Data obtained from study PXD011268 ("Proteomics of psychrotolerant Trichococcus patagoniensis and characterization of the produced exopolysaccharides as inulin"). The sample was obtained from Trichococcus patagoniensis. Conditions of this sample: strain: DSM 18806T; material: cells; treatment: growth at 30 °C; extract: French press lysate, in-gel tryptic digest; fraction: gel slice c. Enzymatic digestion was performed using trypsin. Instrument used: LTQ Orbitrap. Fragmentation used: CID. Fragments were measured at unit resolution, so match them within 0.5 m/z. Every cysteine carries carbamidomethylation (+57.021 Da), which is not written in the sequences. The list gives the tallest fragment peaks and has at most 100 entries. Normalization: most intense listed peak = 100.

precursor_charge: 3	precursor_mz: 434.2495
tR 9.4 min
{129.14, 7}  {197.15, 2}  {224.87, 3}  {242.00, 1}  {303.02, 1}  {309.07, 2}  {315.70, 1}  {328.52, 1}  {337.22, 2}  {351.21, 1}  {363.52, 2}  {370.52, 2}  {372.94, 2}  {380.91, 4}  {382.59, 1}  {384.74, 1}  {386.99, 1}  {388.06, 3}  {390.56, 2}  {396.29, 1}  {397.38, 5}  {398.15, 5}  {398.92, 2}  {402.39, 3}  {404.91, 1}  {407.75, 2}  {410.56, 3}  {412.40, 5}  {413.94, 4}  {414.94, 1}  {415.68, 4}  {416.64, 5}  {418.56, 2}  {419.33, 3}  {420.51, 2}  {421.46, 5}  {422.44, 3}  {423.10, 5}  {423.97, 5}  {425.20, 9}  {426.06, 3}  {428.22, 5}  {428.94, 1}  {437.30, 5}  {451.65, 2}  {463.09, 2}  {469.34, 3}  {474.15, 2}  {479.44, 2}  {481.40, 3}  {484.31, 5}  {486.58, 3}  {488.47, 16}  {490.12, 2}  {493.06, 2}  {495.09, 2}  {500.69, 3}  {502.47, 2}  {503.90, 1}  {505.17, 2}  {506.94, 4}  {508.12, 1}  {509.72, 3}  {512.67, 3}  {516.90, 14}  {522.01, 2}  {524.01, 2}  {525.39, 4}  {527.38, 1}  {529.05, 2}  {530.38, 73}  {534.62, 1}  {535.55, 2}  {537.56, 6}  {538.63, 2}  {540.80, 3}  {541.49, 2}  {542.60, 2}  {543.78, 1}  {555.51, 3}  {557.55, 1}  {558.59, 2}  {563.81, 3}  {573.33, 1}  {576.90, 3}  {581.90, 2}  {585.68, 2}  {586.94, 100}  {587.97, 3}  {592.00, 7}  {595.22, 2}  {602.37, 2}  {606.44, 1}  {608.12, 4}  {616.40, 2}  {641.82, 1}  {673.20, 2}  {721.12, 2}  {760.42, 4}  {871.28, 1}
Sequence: KIGELSGGQKQR - 99%
Molecular formula: C54H97N19O18
Error: +0.6 ppm
Backbone bonds with an ion: 4 of 11
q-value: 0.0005
Protein match: Zinc transport system ATP-binding protein (C8U37_10355, A0A2T5IPB9)
Residues: 134-145
Precursor neutral mass: 1299.727 Da
Residues the ladder does not order: G3-E4, S6-R12
Identified fragments: 760.42 is y_7, 437.30 is y_8(2+), 530.38 is y_10(2+), 586.94 is y_11(2+)